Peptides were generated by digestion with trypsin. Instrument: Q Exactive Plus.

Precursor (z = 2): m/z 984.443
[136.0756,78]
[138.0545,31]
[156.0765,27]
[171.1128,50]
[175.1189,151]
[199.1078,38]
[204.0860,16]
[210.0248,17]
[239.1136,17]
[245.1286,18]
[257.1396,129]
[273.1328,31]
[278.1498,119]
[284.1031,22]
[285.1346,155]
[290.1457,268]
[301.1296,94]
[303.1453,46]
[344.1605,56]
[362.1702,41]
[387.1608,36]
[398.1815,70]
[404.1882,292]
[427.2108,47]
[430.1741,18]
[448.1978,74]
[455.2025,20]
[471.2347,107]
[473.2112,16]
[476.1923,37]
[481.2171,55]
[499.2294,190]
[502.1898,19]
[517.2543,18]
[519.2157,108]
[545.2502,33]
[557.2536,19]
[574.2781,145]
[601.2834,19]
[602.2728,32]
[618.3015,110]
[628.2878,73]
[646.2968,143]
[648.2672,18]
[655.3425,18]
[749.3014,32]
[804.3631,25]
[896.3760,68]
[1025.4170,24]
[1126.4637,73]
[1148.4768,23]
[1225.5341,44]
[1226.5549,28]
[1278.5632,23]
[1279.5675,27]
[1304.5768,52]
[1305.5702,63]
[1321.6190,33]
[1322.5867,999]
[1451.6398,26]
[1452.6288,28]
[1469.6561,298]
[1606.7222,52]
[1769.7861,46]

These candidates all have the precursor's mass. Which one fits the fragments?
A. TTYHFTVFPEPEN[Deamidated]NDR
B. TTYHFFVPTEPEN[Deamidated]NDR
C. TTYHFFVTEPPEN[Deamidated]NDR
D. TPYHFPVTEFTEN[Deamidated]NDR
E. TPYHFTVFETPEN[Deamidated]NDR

D

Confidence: 0.90
Other contenders: TPYHFPVTEFTENN[Deamidated]DR - 0.05
Ions assigned for the first candidate:
| m/z | ion |
|---|---|
| 136.08 | imm. Y |
| 171.11 | a2 |
| 175.12 | y1 |
| 199.11 | b2 |
| 245.13 | internal-FP |
| 257.14 | internal-HF-CO |
| 273.13 | internal-YH-CO |
| 285.13 | internal-HF |
| 290.15 | y2 |
| 301.13 | internal-YH |
| 344.16 | b3-H2O |
| 362.17 | b3 |
| 387.16 | y3-NH3 |
| 398.18 | internal-PYH |
| 404.19 | y3 |
| 448.20 | internal-YHF |
| 471.23 | a4 |
| 481.22 | b4-H2O |
| 499.23 | b4 |
| 502.19 | y4-NH3 |
| 519.22 | y4 |
| 545.25 | internal-PYHF |
| 601.28 | b10-H2O^2 |
| 618.30 | a5 |
| 628.29 | b5-H2O |
| 646.30 | b5 |
| 749.30 | y6 |
| 896.38 | y7 |
| 1025.42 | y8 |
| 1126.46 | y9 |
| 1225.53 | y10 |
| 1304.58 | y11-H2O |
| 1305.57 | y11-NH3 |
| 1322.59 | y11 |
| 1451.64 | y12-H2O |
| 1452.63 | y12-NH3 |
| 1469.66 | y12 |
| 1606.72 | y13 |
| 1769.79 | y14 |